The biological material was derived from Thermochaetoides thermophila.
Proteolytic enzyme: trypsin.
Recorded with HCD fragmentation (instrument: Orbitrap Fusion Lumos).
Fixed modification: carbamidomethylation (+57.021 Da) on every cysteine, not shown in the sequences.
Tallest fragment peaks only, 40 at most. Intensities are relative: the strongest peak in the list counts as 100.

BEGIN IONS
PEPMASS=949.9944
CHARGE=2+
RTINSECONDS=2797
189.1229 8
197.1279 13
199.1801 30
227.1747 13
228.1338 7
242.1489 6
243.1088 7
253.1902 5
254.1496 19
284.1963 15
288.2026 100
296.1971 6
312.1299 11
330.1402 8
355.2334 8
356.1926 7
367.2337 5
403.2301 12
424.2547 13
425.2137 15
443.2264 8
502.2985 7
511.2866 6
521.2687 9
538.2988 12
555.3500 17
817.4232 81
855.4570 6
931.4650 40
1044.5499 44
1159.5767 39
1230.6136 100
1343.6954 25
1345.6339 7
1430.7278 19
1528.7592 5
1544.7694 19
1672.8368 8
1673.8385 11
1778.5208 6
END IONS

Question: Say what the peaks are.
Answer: 288.2026 is y2; 1230.6136 is y11; 817.4232 is y7; 1044.5499 is y9; 931.4650 is y8; 1159.5767 is y10; 199.1801 is a2; 1343.6954 is y12; 1430.7278 is y13; 1544.7694 is y14; 284.1963 is b3; 227.1747 is b2; 403.2301 is y3; 538.2988 is b6-H2O; 1673.8385 is y16 isotope; 1672.8368 is y16; 355.2334 is b4; 330.1402 is int. GANS; 356.1926 is int. IGAN; 243.1088 is int. GAN; 228.1338 is int. LN; 502.2985 is y4; 855.4570 is b9; 242.1489 is int. IGA

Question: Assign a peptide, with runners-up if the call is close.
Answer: {"LIGANSIADLNPSMVDIR": 0.90}

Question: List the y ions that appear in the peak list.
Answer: y2, y3, y4, y7, y8, y9, y10, y11, y12, y13, y14 and y16.

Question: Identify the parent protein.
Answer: L-lactate dehydrogenase (cytochrome) (CTHT_0032370, G0S561, Chaetomium thermophilum), residues 445 to 462.